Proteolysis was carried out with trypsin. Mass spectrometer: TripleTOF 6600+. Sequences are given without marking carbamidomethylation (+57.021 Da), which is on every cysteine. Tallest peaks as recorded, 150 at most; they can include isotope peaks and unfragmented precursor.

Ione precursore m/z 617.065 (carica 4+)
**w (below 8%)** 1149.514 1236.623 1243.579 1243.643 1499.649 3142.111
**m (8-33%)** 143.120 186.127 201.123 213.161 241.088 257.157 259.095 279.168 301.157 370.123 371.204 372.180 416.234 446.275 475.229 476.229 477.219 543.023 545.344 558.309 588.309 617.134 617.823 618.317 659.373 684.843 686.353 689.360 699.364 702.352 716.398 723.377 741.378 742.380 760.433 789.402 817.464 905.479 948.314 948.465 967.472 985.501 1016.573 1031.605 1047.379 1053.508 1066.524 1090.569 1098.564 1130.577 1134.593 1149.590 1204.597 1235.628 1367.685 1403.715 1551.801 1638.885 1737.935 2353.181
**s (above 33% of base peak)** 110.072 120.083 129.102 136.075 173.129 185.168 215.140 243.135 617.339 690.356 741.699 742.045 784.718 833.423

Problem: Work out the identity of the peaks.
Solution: 279.168 [y(2) +FL], 416.234 [y(3) +H], 558.309 [y(5) +AA], 686.353 [y(6) +Q], 833.423 [y(7) +F], 948.465 [y(8) +D], 1204.597 [y(11) +AGK], 1367.685 [y(12) +Y], 1551.801 [y(14) +AI], 741.699 [y(20)+++], 784.718 [y(21)+++ +E], 243.135 [b(2) +IE], 372.180 [b(3) +E], 985.501 [b(9)], 1098.564 [b(10) +I], 967.472 [b(9)-H2O], 1243.643 [b(11)-H2O], 215.140 [a(2)], 259.095 [internal EE], 110.072 [H immonium], 120.083 [F immonium], 136.075 [Y immonium]

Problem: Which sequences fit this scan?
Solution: IEEELGDKAIYAGKDFQAAHFL, 99%

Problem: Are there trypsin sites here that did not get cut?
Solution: Yes, 2; the enzyme did not cut after K8 and K14.

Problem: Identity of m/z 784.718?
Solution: m/z 784.718 corresponds to y(21)+++, i.e. the last 21 residues (EEELGDKAIYAGKDFQAAHFL), charge 3+.

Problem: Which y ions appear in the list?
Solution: y2, y3, y5, y6, y7, y8, y11, y12, y14, y20 and y21.